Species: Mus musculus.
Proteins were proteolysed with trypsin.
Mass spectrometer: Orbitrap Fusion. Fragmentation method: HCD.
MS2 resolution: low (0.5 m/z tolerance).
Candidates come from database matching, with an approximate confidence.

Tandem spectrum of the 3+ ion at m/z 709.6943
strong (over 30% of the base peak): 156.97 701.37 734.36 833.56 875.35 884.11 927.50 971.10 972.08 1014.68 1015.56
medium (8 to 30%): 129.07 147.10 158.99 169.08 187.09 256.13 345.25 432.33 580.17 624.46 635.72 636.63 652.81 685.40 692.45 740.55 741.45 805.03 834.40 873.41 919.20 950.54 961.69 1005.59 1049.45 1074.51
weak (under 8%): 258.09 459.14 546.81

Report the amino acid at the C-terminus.
K = lysine.

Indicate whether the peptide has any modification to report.
No reportable modification.

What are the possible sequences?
{"VSSSTGEIFTTSNRIDREK": "99%"}

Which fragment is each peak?
y17^2+ 971.10
y18^2+ 1014.68
y14^2+ 833.56
y15^2+ 884.11
y16^2+ 927.50
b14^2+ 734.36
a2 158.99
y12^2+ 740.55
y1-H2O 129.07
b2 187.09
y13^2+ 805.03
y18-H2O^2+ 1005.59
y3 432.33
b3-H2O 256.13
b2-H2O 169.08
y1 147.10
y2-H2O 258.09
b11-H2O^2+ 546.81